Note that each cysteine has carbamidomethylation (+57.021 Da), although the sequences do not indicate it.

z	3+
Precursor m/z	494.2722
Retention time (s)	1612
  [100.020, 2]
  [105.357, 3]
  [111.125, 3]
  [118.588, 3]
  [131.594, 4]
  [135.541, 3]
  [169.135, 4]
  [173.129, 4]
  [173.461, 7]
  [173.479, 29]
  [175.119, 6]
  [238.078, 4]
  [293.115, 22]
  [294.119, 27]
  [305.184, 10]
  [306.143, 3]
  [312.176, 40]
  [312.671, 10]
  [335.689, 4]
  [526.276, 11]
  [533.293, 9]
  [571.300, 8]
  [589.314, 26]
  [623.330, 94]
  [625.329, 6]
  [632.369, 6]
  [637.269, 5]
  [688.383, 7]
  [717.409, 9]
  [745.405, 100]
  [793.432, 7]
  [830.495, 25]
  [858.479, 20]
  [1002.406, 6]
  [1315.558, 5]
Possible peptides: {"RYAPTVGIPVDHR": 0.99}
Formula: C66H105N21O18
Explained intensity: 67%
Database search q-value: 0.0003
From protein: 60S ribosomal protein L13 (rpl13b, B6JYE7)
Residues: 88-100
Taxon: Schizosaccharomyces japonicus
Order taken from the database: R1-T5, V10-D11
Peaks accounted for: b(7) 745.405; y(5) 623.330; y(2) 312.176; b(5) 589.314; a(8) 830.495; b(8) 858.479; y(4) 526.276; a(7) 717.409; b(5)-18 571.300; y(7) 793.432; b(6) 688.383; y(1) 175.119; b(6)-18^2+ 335.689

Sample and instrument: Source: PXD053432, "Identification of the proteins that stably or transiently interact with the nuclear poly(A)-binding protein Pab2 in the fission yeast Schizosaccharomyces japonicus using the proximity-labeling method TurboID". Sample origin: Schizosaccharomyces japonicus. The study asks which proteins stably or transiently associate with the nuclear poly(A)-binding protein Pab2 in fission yeast Schizosaccharomyces japonicus, as part of work on Pab2's role in centromeric heterochromatin. Biotinylated proteins from a strain expressing Pab2-TurboID were compared with those from the untagged parental strain. Sample details: material: vegetative cells; genotype: Pab2-TurboID fusion; treatment: bait: Pab2-TurboID proximity labeling; extract: streptavidin enrichment of biotinylated proteins. The digest was prepared with trypsin. Acquired on Orbitrap Fusion with HCD.